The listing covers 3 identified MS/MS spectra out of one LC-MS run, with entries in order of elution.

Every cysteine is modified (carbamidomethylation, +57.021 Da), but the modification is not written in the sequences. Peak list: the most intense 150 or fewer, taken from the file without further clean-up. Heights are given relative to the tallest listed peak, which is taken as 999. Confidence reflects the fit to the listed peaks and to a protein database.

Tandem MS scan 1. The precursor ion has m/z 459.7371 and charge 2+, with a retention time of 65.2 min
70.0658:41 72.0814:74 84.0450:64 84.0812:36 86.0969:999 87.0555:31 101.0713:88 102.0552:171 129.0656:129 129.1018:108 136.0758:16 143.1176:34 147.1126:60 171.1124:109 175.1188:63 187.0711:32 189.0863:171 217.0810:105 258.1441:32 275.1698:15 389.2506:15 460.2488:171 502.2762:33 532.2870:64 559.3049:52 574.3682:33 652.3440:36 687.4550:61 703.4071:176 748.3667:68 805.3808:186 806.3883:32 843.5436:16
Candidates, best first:
1. LGSEAWQK (99%)
Ion assignments:
y1 +K	147.1126
y2 +Q	275.1698
y4 +AW	532.2870
y6 +SE	748.3667
y7 +G	805.3808
b2 +LG	171.1124
b3 +S	258.1441
y1-H2O	129.1018
a2	143.1176
int SE-CO	189.0863
int SE	217.0810
Imm-E-H2O	84.0450
Imm-K-NH3	84.0812
Imm-L/I	86.0969
Imm-Q	101.0713
Imm-E	102.0552
y7 M+1	806.3883

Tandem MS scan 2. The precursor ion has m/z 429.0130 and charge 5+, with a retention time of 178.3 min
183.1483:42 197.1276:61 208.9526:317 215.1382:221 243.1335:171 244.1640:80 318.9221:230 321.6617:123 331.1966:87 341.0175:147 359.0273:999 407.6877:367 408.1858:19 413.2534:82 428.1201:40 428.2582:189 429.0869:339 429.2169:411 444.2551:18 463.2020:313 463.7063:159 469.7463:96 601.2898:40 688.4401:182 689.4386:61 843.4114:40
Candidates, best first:
1. ELLEELRDSLEGDSSHSPK (90%)
Ion assignments:
y2 +PK	244.1640
y3 +S	331.1966
y6^2 +SSH	321.6617
y8^2 +GD	407.6877
b2 +EL	243.1335
y9-H2O^2	463.2020
a2	215.1382
y8^2 M+1	408.1858
y9-H2O^2 M+1	463.7063

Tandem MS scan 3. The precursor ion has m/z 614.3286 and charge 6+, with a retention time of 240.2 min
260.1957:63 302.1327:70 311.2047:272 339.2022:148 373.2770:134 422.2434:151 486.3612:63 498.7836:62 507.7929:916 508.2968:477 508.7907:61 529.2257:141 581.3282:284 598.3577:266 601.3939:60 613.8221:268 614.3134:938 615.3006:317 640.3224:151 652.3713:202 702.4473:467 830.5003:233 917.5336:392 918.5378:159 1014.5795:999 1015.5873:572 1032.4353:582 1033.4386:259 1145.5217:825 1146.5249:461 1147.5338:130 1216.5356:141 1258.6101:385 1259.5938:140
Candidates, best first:
1. GTVLNLALGFSHPVDYELPAGITAETPSQTDILIK (90%)
Ion assignments:
y2 +IK	260.1957
y3 +L	373.2770
y4 +I	486.3612
y5 +D	601.3939
y6 +T	702.4473
y7 +Q	830.5003
y8 +S	917.5336
y9 +P	1014.5795
y9^2	507.7929
b6	598.3577
y9-H2O^2	498.7836
b6-NH3	581.3282
b7-NH3	652.3713
int TAE	302.1327
int LPAG	339.2022
int PSQTD	529.2257
y9^2 M+1	508.2968
y8 M+1	918.5378
y9 M+1	1015.5873

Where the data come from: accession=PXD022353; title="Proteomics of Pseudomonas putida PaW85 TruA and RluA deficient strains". Material from Pseudomonas putida KT2440 was analysed. The sample: strain: PaW85 (KT2440 isogenic); material: whole cells; genotype: truA deletion; medium: M9 glucose + casamino acids; time: mid-log phase. Proteins were subjected to digestion with trypsin. Instrument for these spectra: LTQ Orbitrap XL.